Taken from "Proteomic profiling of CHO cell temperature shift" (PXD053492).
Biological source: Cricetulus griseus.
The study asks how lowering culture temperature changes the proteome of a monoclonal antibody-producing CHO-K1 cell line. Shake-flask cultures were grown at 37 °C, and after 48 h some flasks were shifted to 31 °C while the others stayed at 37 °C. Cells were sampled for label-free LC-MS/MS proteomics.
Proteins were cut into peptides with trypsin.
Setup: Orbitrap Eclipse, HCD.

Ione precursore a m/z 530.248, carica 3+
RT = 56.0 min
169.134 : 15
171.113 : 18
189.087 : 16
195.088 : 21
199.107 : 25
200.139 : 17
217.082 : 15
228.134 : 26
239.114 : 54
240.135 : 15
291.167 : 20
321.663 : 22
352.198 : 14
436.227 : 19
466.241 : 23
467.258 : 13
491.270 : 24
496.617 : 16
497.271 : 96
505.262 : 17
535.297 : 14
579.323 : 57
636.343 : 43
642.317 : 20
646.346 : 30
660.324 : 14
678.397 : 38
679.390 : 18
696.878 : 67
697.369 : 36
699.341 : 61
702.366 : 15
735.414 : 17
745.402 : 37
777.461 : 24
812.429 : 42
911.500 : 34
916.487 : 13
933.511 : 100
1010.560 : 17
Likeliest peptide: SEEEAQAALSHFNR [60%] or anything else [40%]
Measured neutral mass: 1587.722 Da
Explained peaks: 436.227 = y3; 660.324 = y5; 217.082 = b2; 642.317 = y5-H2O; 321.663 = y5-H2O^2; 189.087 = a2